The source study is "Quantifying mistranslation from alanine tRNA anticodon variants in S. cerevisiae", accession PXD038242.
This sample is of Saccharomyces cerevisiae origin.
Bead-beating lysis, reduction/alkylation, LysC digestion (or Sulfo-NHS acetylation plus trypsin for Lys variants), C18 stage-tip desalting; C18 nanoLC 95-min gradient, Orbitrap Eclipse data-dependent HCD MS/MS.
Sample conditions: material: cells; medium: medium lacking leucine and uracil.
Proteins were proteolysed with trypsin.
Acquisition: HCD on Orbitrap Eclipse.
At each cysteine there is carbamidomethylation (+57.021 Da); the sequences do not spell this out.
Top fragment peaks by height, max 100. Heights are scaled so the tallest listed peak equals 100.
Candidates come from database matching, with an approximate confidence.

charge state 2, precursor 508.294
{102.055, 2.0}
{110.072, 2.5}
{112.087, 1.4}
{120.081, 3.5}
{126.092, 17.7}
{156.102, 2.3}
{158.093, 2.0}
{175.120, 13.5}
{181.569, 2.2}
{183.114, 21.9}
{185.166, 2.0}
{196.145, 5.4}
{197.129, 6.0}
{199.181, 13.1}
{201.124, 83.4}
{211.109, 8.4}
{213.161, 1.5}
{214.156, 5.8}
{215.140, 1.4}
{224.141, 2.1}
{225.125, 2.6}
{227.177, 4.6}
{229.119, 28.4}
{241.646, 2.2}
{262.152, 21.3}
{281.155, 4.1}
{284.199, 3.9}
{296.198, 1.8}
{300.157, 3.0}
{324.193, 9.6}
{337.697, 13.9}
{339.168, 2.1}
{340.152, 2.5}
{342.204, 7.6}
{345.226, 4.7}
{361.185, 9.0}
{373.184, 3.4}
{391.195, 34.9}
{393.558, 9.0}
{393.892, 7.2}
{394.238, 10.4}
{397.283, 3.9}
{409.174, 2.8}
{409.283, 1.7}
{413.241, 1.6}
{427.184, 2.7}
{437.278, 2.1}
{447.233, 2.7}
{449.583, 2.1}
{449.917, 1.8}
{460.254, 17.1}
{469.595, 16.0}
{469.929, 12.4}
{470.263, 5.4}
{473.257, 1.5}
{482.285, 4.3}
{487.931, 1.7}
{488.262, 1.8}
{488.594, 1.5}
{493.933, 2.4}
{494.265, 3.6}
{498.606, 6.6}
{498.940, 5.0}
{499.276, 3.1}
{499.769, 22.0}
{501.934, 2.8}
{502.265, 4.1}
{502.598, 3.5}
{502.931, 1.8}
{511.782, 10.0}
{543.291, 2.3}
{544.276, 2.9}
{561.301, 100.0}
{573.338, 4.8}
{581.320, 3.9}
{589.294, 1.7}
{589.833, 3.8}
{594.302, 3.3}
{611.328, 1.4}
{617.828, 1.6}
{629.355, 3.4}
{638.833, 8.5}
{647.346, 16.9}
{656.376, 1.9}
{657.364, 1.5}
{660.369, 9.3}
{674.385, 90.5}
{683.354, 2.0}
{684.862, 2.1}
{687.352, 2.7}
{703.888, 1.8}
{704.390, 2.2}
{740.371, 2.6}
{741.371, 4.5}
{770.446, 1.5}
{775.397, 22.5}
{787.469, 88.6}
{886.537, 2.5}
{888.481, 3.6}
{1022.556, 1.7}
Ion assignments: 175.120 y1; 262.152 y2; 391.195 y3; 561.301 y4; 281.155 y4++; 674.385 y5; 337.697 y5++; 787.469 y6; 394.238 y6++; 886.537 y7; 229.119 b2; 342.204 b3; 158.093 y1-NH3; 373.184 y3-H2O; 543.291 y4-H2O; 544.276 y4-NH3; 656.376 y5-H2O; 657.364 y5-NH3; 770.446 y6-NH3; 211.109 b2-H2O; 324.193 b3-H2O; 437.278 b4-H2O; 102.055 a1; 201.124 a2; 185.166 internal VL-CO; 199.181 internal LL-CO; 213.161 internal VL; 227.177 internal LL; 284.199 internal LK(+42.01); 300.157 internal K(+42.01)E; 397.283 internal LLK(+42.01); 413.241 internal LK(+42.01)E; 112.087 immonium R-NH3; 126.092 immonium K(ac)-NH3
Proposed peptides:
  EVLLK(+42.01)ESR - 99%
Monoisotopic mass: 1014.5710 Da
Cleavages seen: 7 of 7
Protein match: [NU+] prion formation protein 1 (NEW1, Q08972)
Organism: Saccharomyces cerevisiae
Residues whose order the peaks leave open: none